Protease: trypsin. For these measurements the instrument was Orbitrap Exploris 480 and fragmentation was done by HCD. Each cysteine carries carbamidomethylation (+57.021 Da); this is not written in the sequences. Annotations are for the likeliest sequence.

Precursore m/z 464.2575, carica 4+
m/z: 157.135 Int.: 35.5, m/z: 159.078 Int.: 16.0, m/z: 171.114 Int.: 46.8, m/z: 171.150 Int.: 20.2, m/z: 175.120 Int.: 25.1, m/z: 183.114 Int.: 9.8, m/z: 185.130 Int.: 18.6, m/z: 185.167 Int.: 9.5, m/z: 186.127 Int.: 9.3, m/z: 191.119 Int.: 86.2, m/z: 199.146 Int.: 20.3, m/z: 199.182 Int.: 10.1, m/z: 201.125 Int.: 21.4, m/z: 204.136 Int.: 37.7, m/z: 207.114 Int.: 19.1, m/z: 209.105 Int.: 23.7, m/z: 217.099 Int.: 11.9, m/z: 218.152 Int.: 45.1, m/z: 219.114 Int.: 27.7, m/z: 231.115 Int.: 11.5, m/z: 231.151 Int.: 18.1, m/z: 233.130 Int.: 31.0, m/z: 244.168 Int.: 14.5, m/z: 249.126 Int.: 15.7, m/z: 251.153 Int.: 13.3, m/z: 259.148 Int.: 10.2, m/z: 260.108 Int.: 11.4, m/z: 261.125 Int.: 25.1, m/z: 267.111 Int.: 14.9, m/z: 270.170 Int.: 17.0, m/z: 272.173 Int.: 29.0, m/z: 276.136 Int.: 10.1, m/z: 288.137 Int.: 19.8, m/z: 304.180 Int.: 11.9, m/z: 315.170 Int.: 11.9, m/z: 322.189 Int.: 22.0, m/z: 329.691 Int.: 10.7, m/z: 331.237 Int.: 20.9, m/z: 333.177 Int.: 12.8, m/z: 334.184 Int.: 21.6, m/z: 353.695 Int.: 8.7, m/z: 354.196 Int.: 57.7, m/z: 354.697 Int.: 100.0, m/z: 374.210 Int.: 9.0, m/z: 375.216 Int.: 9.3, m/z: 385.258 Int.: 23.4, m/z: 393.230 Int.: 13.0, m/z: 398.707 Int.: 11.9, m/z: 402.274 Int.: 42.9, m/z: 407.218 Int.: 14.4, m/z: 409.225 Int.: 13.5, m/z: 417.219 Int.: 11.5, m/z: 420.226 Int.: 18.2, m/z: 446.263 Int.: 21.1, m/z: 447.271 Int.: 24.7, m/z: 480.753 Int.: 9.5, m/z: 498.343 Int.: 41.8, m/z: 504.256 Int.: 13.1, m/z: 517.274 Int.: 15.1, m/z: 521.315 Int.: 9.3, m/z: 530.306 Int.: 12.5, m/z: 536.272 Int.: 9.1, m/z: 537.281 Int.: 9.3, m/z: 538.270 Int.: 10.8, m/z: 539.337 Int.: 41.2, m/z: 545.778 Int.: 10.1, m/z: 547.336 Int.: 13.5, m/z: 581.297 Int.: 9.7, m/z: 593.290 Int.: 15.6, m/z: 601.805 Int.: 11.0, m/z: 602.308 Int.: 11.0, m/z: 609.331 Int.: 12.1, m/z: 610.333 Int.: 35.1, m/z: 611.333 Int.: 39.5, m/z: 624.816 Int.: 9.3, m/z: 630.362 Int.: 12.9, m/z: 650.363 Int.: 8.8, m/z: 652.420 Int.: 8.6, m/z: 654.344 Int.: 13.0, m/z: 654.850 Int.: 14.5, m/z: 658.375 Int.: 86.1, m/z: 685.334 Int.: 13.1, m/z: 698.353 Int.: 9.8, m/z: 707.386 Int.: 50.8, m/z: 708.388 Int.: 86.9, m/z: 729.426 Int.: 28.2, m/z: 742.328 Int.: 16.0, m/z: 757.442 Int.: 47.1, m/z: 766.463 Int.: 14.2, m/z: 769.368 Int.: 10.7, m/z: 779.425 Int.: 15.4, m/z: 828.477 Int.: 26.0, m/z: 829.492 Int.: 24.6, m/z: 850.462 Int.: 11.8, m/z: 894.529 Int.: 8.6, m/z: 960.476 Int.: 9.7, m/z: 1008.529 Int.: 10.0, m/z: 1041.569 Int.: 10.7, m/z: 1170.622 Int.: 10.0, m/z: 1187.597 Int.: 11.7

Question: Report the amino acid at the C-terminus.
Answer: Residue: lysine (K).

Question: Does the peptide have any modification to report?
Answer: None.

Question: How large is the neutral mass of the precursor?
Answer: The neutral mass is 1853.001 Da, from (m/z − 1.00728) × 4.

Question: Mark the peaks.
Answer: y2-NH3 201.125, y2 218.152, b2-NH3 259.148, y5(2+) 270.170, y3 331.237, b6-NH3(2+) 334.184, y7-NH3(2+) 375.216, b7-NH3(2+) 398.707, y4 402.274, b7(2+) 407.218, b4-NH3 417.219, b8(2+) 480.753, b5-NH3 530.306, b9-NH3(2+) 536.272, y5 539.337, b5 547.336, b10-NH3(2+) 593.290, b10(2+) 601.805, b10(2+) isotope 602.308, y6 652.420, y11(2+) 654.344, y11(2+) isotope 654.850, y7 766.463, y8 894.529, y9 1041.569, y10 1170.622

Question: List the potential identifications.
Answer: KFSALHEFQNLHALAK
Certainty: confident, 99%
Another precursor seems to contribute: VAVCILPR, 2+, precursor 464.28. Ions: b2 171.114, y1 175.120, y2 272.173, y3 385.258, y4 498.343, y5 658.375, y6 757.442, y7 828.477